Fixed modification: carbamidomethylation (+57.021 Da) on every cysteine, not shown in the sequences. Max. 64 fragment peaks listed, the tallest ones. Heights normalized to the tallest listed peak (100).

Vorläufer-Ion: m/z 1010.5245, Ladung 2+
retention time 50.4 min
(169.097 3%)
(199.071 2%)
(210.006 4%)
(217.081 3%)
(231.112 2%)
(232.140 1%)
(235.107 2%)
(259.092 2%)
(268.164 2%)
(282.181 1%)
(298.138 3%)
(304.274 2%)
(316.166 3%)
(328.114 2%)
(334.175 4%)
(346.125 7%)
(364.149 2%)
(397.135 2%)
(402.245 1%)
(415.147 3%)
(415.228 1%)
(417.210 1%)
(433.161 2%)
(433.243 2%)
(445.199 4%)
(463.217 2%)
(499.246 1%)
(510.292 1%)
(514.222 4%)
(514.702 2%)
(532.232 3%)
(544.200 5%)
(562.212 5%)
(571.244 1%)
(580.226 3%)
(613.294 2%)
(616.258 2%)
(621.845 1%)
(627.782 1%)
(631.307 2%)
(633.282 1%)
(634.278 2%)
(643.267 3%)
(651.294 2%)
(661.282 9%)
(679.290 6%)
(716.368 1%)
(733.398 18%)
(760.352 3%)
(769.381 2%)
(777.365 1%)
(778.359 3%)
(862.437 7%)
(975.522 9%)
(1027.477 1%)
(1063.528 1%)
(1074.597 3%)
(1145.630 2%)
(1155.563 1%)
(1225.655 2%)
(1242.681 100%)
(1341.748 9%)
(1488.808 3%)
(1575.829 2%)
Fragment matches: y2+ (232.140) | y4+ (402.245) | y7+ (733.398) | y8+ (862.437) | y9+ (975.522) | y10+ (1074.597) | y11+ (1145.630) | y12+ (1242.681) | y12++ (621.845) | y13+ (1341.748) | y14+ (1488.808) | b6+ (679.290) | b7+ (778.359) | y7-NH3+ (716.368) | y12-NH3+ (1225.655) | b2-H2O+ (169.097) | b3-H2O+ (298.138) | b6-H2O+ (661.282) | b7-H2O+ (760.352) | a6+ (651.294) | internal SE-H2O (199.071) | internal SE (217.081) | internal SF (235.107) | internal EE (259.092) | internal VPA (268.164) | internal SFV-H2O (316.166) | internal SEE-H2O (328.114) | internal SFV (334.175) | internal SEE (346.125) | internal ESF (364.149) | internal ESFV (463.217) | internal PAVIE (510.292)
Suggested sequence: VSEESFVPAVIEPSFGIGR
Estimated probability: 99%
PTMs: none | Formula: C92H142N22O29 | Calculated mass: 2019.0313 Da | Precursor error: +1.6 ppm | Backbone bonds with an ion: 10 of 18 | Protein match: glycine--tRNA ligase (TGGT1_256990, S7UYX0) | Protein's organism: Toxoplasma gondii | Observed mass: 2019.034 Da | Order not shown by the fragments: V1-S5, P13-F15, G16-I17, G18-R19

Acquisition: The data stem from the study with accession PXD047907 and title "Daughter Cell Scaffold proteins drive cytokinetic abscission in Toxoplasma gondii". The sample material stems from Toxoplasma gondii GT1. Recorded for this sample: material: tachyzoites. The enzyme used for digestion was trypsin. Acquisition was done on Q Exactive.